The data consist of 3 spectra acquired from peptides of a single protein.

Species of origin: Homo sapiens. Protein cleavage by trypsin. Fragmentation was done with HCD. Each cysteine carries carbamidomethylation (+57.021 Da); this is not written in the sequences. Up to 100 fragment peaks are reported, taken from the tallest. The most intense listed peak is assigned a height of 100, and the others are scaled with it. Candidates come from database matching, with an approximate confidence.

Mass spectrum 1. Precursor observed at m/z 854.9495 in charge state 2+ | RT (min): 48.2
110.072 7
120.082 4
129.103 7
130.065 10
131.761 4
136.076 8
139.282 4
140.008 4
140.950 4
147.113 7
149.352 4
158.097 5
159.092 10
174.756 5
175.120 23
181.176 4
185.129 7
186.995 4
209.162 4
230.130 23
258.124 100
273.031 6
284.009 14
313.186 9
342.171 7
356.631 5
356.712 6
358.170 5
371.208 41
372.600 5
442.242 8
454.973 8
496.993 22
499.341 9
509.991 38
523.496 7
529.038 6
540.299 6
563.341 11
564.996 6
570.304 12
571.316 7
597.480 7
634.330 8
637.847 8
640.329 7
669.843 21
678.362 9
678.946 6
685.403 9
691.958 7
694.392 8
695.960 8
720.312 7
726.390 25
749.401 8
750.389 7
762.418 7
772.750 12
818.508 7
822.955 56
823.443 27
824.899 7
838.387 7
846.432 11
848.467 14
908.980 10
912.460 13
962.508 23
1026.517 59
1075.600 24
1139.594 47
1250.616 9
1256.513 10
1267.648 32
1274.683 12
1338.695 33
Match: WAIAQLNYADM(ox)LKR - high
Assignments:
- immonium Y, 136.08
- immonium W, 159.09
- y1, 175.12
- internal AI, 185.13
- a2, 230.13
- b2, 258.12
- internal IAQ, 313.19
- b3, 371.21
- b4, 442.24
- y4, 563.34
- b5, 570.30
- y10²⁺, 634.33
- y11-CH4SO²⁺, 637.85
- y11²⁺, 669.84
- y5, 678.36
- y6-CH4SO, 685.40
- y12-CH4SO²⁺, 694.39
- y12²⁺, 726.39
- y6, 749.40
- p-CH4SO²⁺, 822.96
- p-NH3²⁺, 846.43
- y7-CH4SO, 848.47
- y7, 912.46
- y8-CH4SO, 962.51
- y8, 1026.52
- y9, 1139.59
- y10-NH3, 1250.62
- y10, 1267.65
- y11-CH4SO, 1274.68
- y11, 1338.70

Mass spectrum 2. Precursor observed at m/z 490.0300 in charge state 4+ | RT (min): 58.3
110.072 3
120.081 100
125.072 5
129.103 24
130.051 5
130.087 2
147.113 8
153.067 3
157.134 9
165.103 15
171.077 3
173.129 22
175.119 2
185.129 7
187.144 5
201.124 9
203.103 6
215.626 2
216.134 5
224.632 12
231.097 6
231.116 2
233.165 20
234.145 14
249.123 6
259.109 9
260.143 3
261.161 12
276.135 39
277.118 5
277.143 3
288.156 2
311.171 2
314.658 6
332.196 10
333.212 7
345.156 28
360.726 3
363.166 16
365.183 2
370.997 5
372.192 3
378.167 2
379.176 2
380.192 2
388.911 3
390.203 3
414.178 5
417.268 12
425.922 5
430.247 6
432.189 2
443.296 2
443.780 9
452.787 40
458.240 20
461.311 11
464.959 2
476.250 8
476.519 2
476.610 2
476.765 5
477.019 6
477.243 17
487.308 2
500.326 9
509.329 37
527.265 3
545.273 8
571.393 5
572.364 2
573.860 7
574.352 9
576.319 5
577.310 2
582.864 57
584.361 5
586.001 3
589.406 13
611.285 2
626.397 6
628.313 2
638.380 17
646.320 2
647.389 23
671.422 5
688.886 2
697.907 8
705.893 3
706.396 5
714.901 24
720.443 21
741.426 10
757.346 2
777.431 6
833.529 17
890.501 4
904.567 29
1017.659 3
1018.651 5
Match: FQSISTEFLALMKKVSK - high
Assignments:
- immonium F, 120.08
- y1-H2O, 129.10
- y1-NH3, 130.09
- y1, 147.11
- internal LA-CO, 157.13
- internal SI-CO, 173.13
- internal LA, 185.13
- internal SI, 201.12
- internal TE-CO, 203.10
- y2-H2O, 216.13
- internal TE, 231.10
- internal FL-CO, 233.17
- y2, 234.15
- internal EF-CO, 249.12
- b2-NH3, 259.11
- internal MK, 260.14
- internal FL, 261.16
- b2, 276.14
- internal EF, 277.12
- internal SIS, 288.16
- internal FLA, 332.20
- y3, 333.21
- b3-H2O, 345.16
- y6²⁺, 360.73
- b3, 363.17
- internal EFL-H2O, 372.19
- internal TEF, 378.17
- y10³⁺, 388.91
- internal EFL, 390.20
- y7²⁺, 417.27
- y4-H2O, 443.30
- y8-H2O²⁺, 443.78
- y8²⁺, 452.79
- b4-H2O, 458.24
- y4, 461.31
- b4, 476.25
- internal MKKV, 487.31
- y9-H2O²⁺, 500.33
- y9²⁺, 509.33
- b5-H2O, 545.27
- y5-H2O, 571.39
- y10-H2O²⁺, 573.86
- y10-NH3²⁺, 574.35
- y10²⁺, 582.86
- y5, 589.41
- y11-H2O²⁺, 638.38
- b6-H2O, 646.32
- y11²⁺, 647.39
- y12²⁺, 697.91
- y6, 720.44
- y13²⁺, 741.43
- y7, 833.53
- y8, 904.57
- y9, 1017.66

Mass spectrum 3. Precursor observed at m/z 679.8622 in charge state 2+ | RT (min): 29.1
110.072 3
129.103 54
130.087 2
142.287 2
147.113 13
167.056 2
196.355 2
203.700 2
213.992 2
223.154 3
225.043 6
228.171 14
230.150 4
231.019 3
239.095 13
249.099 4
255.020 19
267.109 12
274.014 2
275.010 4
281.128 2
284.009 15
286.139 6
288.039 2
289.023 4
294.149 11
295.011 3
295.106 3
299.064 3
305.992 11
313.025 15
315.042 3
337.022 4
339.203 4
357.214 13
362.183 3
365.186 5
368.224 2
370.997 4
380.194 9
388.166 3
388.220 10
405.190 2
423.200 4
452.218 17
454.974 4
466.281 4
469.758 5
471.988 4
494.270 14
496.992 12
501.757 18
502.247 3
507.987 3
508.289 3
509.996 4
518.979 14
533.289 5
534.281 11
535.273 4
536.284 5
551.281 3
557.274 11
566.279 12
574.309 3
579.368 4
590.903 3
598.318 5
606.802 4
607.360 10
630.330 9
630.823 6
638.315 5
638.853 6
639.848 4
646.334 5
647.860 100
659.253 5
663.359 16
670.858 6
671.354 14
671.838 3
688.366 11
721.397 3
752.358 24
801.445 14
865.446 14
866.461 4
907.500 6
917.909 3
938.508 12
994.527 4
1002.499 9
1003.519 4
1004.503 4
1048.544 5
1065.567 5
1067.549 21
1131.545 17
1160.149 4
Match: VKEHINSVSAM(ox)K - high
Assignments:
- immonium H, 110.07
- y1-H2O, 129.10
- y1-NH3, 130.09
- y1, 147.11
- b2, 228.17
- y2-CH4SO, 230.15
- y2, 294.15
- b3-H2O, 339.20
- b3, 357.21
- internal EHI-H2O, 362.18
- y3, 365.19
- internal EHI, 380.19
- y4-CH4SO, 388.22
- y4, 452.22
- a4, 466.28
- y9-CH4SO²⁺, 469.76
- b4, 494.27
- y9²⁺, 501.76
- internal KEHI, 508.29
- b10²⁺, 533.29
- y10-CH4SO²⁺, 534.28
- y5, 551.28
- y10-H2O²⁺, 557.27
- y10²⁺, 566.28
- b11²⁺, 606.80
- b5, 607.36
- y11²⁺, 630.33
- y6, 638.32
- p-CH4SO²⁺, 647.86
- p-H2O²⁺, 670.86
- p-NH3²⁺, 671.35
- y7-CH4SO, 688.37
- b6, 721.40
- y7, 752.36
- y8-CH4SO, 801.45
- y8, 865.45
- b8, 907.50
- y9-CH4SO, 938.51
- b9, 994.53
- y9, 1002.50
- b10-NH3, 1048.54
- b10, 1065.57
- y10-CH4SO, 1067.55
- y10, 1131.55

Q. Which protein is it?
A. Cytoplasmic dynein 1 heavy chain 1 (DYNC1H1, Q14204).